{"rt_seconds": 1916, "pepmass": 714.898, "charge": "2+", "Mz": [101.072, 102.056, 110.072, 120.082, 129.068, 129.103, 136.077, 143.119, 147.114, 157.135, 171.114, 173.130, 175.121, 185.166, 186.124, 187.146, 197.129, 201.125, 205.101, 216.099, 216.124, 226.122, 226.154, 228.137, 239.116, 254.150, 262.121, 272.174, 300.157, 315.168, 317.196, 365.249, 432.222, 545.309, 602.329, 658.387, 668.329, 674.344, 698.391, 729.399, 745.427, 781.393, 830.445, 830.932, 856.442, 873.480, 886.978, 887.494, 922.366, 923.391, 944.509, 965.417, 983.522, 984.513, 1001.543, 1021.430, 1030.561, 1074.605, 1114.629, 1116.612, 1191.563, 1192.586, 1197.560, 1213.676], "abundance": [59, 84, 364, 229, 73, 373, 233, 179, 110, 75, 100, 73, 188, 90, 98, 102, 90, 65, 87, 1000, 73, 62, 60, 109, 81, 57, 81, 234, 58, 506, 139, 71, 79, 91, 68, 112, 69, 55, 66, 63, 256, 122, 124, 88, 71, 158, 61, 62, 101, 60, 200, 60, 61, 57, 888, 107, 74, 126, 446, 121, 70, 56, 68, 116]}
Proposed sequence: TNVLGAQSLLDAAR
Probability correct: 99%
Competing matches: n/a
Formula: C60H105N19O21
Calculated monoisotopic mass: 1427.7732 Da
Intensity explained: 53%
Cleavages seen: 11 of 13
Measured neutral mass: 1427.781 Da
Identified fragments: 175.121 y1, 317.196 y3, 432.222 y4, 545.309 y5, 658.387 y6, 745.427 y7, 873.480 y8, 944.509 y9, 1001.543 y10, 1114.629 y11, 1213.676 y12, 216.099 b2, 315.168 b3, 856.442 y8-NH3, 983.522 y10-H2O, 984.513 y10-NH3, 129.068 int GA, 143.119 int LG-CO, 171.114 int LG, 173.130 int SL-CO, 201.125 int SL, 300.157 int LDA, 101.072 imm. Q

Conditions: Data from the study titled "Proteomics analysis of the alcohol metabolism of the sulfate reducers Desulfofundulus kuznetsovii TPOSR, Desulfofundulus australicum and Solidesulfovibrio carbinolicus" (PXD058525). Experimental condition: material: cells; genotype: wild type; treatment: electron donor: methanol; dose: 20 mM; medium: sulfate basal medium with cobalt and vitamin B12; time: mid-exponential phase. Digestion enzyme: trypsin. Measured on Orbitrap Exploris 480 (HCD).